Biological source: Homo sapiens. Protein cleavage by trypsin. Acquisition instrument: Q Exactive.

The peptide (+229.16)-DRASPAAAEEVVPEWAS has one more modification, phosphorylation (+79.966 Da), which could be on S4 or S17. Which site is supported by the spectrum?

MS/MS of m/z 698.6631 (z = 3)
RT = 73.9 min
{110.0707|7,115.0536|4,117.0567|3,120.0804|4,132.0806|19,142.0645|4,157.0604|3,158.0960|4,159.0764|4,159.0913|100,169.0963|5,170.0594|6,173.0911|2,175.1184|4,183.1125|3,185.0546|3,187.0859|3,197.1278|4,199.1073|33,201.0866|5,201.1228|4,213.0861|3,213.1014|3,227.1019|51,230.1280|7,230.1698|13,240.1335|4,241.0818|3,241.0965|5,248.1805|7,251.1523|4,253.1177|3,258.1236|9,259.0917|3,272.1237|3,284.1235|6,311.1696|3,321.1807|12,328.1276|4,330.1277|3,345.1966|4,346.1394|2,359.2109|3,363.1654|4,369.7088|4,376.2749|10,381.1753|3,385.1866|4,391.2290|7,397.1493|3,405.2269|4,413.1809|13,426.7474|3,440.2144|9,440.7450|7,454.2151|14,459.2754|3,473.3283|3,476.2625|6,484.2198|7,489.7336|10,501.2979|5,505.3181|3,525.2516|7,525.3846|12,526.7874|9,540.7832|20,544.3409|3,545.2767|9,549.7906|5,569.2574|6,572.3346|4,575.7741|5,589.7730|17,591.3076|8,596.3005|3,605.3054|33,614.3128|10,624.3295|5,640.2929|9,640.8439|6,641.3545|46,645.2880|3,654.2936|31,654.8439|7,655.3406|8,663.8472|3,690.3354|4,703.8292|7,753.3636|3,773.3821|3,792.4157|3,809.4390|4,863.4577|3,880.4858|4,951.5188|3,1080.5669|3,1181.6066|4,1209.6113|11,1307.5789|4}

The fragment evidence, b6^2+ at 454.2151, b9^2+ at 589.7730 and b10^2+ at 654.2936, agrees with S4 but not with S17. S4 is the site: (+229.16)-DRAS(+79.97)PAAAEEVVPEWAS.

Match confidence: 99%
Peak labels:
159.0913,imm. W
227.1019,int(PE)
641.3545,b4-H3PO4
199.1073,int(PE-CO)
605.3054,b10-H3PO4^2+
654.2936,b10^2+
540.7832,b9-H3PO4^2+
589.7730,b9^2+
454.2151,b6^2+
413.1809,int(PEW)
230.1698,intact tag
321.1807,b4-H3PO4^2+
1209.6113,b10-H3PO4
489.7336,b7^2+
440.2144,int(PAAAE)
258.1236,int(WA)
655.3406,b11-H3PO4^2+ 13C
654.8439,b11-H3PO4^2+
230.1280,int(WA-CO)
703.8292,b11^2+
440.7450,b7-H3PO4^2+
525.2516,b8^2+
484.2198,int(PEWA)
476.2625,b8-H3PO4^2+
569.2574,int(PAAAEE)
501.2979,b2
201.0866,int(AE)
169.0963,int(PA)
572.3346,b3
240.1335,int(PAA)
369.7088,b5-H3PO4^2+
405.2269,b6-H3PO4^2+
363.1654,y3
251.1523,b2^2+
345.1966,b1
159.0764,y2-H2O
880.4858,b7-H3PO4
809.4390,b6-H3PO4
1307.5789,b10
197.1278,int(VP)
259.0917,int(EE)
330.1277,int(AEE)
645.2880,b10-H2O^2+
1080.5669,b9-H3PO4
753.3636,b12^2+
951.5188,b8-H3PO4
272.1237,int(AAE)
311.1696,int(PAAA)
544.3409,a3
241.0818,int(EE-H2O)
173.0911,int(AE-CO)